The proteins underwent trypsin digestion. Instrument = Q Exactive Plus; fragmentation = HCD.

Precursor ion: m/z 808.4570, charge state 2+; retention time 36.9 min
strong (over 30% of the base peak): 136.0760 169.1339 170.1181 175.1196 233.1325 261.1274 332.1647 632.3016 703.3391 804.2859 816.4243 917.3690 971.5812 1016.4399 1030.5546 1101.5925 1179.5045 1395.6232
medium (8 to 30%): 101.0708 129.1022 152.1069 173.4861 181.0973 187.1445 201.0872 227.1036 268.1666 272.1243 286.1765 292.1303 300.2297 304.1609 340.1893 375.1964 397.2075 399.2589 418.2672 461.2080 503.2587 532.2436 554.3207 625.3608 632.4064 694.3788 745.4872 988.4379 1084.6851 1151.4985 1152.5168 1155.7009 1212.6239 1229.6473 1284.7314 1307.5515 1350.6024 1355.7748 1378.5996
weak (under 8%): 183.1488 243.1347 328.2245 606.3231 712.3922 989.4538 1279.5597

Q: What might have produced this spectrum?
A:
* M[+15.9949]IAEAIPELK[+86.0368]ASIK | 0.85
* M[+15.9949]IAEAIPELKASIK[+86.0368] | 0.05

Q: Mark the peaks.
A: 129.1022: y1-H2O+, 233.1325: a2+, 261.1274: b2+, 268.1666: b3-CH4SO+, 272.1243: AEA internal, 332.1647: b3+, 340.1893: IPE internal, 397.2075: b4-CH4SO+, 399.2589: LK[+86.0368]A internal, 418.2672: y4+, 461.2080: b4+, 532.2436: b5+, 554.3207: PELK[+86.0368] internal, 625.3608: PELK[+86.0368]A internal, 632.4064: y5+, 712.3922: PELK[+86.0368]AS internal, 745.4872: y6+, 971.5812: y8+, 1155.7009: y10+, 1355.7748: y12+

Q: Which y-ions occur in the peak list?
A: y4, y5, y6, y8, y10 and y12.

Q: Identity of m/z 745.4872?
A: You are looking at y6+ at m/z 745.4872, which corresponds to the last 6 residues (LKASIK), charge 1+.

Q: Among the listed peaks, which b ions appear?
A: b2, b3, b4 and b5.

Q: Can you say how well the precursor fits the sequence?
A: The theoretical value, m/z 808.4524, yields a relative error of +5.7 ppm.